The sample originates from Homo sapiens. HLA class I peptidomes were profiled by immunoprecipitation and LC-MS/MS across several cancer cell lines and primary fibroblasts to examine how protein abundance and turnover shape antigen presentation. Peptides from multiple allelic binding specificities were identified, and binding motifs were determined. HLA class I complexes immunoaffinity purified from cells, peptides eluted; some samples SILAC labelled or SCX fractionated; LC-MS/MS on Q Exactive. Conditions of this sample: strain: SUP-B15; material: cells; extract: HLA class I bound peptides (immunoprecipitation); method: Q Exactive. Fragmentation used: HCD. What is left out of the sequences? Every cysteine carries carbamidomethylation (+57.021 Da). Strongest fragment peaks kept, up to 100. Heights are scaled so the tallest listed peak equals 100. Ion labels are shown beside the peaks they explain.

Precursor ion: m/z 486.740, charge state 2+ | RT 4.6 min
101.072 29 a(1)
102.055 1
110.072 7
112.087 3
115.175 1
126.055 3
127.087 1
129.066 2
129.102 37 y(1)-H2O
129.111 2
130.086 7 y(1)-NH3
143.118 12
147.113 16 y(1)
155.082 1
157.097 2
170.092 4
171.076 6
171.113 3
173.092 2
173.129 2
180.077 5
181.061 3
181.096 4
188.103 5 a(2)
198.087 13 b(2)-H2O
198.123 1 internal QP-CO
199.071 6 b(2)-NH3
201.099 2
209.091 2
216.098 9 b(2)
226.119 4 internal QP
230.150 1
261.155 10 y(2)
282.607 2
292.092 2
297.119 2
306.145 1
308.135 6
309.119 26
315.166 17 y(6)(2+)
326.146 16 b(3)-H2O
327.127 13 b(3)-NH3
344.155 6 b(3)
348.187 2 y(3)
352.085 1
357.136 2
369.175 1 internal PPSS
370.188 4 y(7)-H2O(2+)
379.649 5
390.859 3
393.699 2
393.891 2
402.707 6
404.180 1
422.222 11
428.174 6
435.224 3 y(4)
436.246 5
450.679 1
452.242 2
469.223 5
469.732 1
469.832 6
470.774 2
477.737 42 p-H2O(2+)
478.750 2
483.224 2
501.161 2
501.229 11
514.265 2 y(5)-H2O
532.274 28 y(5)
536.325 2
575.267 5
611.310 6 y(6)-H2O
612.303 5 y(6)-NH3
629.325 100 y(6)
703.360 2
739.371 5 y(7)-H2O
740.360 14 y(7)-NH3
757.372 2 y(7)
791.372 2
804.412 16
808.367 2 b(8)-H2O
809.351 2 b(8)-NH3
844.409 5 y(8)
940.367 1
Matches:
  QSQPPSSNK | 90%
Chemical formula: C39H65N13O16 | Explained intensity: 66% | Backbone bonds with an ion: 8 of 8 | Protein match: Serine/threonine-protein phosphatase 2A 56 kDa regulatory subunit delta isoform (PPP2R5D, Q14738) | Precursor neutral mass: 971.465 Da | Order taken from the database: none